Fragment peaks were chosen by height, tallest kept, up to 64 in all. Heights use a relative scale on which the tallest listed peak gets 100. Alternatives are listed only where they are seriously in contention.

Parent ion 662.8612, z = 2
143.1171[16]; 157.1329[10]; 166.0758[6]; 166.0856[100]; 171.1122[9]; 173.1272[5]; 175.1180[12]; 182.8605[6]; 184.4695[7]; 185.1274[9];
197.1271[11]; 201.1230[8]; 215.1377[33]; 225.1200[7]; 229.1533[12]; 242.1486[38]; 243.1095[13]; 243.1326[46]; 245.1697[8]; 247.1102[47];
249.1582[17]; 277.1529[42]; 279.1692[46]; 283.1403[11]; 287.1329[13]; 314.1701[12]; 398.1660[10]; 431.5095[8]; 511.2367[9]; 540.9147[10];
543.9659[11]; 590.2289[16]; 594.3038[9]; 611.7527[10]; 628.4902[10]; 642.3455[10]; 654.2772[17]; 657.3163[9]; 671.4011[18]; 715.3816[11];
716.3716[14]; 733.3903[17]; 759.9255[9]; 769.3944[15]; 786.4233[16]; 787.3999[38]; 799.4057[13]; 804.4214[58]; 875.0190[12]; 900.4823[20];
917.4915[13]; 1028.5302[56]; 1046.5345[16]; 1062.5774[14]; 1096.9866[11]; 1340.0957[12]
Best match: YLLQNTALEIF (prob. 99%)
Elemental formula: C63H97N13O18; Calculated mass: 1323.7075 Da; Precursor mass error: +0.3 ppm; Cleavages seen: 5 of 10; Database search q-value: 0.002; Protein: Lipopolysaccharide-responsive and beige-like anchor protein (LRBA, P50851); Protein positions: 2146-2156; Organism: Homo sapiens; Precursor neutral mass: 1323.708 Da; Order not fixed by the main ion series: Y1-L2, L3-T6, L8-E9
Peak identities:
- 166.0856: y1+
- 804.4214: b7+
- 1028.5302: b9-H2O+
- 243.1326: internal LE
- 279.1692: y2+
- 277.1529: b2+
- 787.3999: b7-NH3+
- 242.1486: internal LQ
- 215.1377: internal LE-CO
- 900.4823: b8-NH3+
- 249.1582: a2+
- 733.3903: b6+
- 1046.5345: b9+
- 243.1095: internal QN
- 287.1329: internal NTA
- 314.1701: internal ALE
- 715.3816: b6-H2O+
- 157.1329: internal AL-CO
- 185.1274: internal AL
- 225.1200: internal LE-H2O

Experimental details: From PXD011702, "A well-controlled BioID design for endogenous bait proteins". Sample source (organism): Homo sapiens. Experimental condition: strain: HCT116; material: cells; treatment: doxorubicin and biotin; dose: doxorubicin 1 µM; biotin 50 µM; time: 24 h; medium: McCoy's 5A with dialyzed FBS; extract: streptavidin enrichment of biotinylated proteins. Protein cleavage by trypsin. Run on Q Exactive. Charge deconvolution was applied to those fragments whose charge was readable.